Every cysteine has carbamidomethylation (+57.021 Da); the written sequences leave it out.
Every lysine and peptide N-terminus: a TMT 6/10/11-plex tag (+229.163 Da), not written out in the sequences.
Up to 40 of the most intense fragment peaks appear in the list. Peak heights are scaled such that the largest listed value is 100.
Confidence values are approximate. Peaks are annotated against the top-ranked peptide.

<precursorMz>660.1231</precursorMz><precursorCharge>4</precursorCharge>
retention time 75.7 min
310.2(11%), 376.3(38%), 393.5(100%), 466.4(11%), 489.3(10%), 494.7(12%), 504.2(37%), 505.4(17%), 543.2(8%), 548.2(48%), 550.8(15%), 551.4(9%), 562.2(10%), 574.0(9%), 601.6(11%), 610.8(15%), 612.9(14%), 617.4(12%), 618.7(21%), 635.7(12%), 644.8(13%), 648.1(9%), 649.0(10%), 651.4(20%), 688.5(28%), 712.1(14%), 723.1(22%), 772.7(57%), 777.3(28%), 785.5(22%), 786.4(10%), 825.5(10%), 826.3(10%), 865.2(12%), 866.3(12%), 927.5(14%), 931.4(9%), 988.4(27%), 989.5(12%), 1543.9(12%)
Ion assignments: 376.3 is y1 +K; 504.2 is y2 +Q; 617.4 is y3 +L; 785.5 is y5 +PA; 393.5 is y5^2+; 548.2 is y8^2+ +PIV; 777.3 is y12^2+; 825.5 is y13^2+ +P; 931.4 is b6; 466.4 is b6^2+; 988.4 is b7 +G; 723.1 is b11^2+; 1543.9 is b12 +V; 772.7 is b12^2+; 688.5 is y4 or b4; 786.4 is y5 M+1; 989.5 is b7 M+1
Sequence: ELTDNEGPPDFVPIVPALQK
Certainty: 90%
Molecular formula: C115[13C]8H195N25[15N]2O36 | Precursor error: +6.3 ppm | Share of listed intensity explained: 63% | Taxon: Homo sapiens | Measured neutral mass: 2636.463 Da

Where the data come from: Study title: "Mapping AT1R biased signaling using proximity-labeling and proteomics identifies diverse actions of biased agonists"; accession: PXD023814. Sample origin: Homo sapiens. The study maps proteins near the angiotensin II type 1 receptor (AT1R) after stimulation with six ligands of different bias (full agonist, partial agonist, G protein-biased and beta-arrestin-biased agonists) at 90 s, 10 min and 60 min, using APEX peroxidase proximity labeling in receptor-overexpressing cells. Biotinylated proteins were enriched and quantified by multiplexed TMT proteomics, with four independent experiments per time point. Recorded for this sample: material: cells (streptavidin-enriched proximity-labeled proteins); genotype: doxycycline-inducible AT1R-APEX overexpression; extract: biotin-streptavidin enrichment; method: TMT multiplexed labeling, Orbitrap. Protease: trypsin. Note that fragmentation was by CID. Fragment tolerance: 0.5 m/z.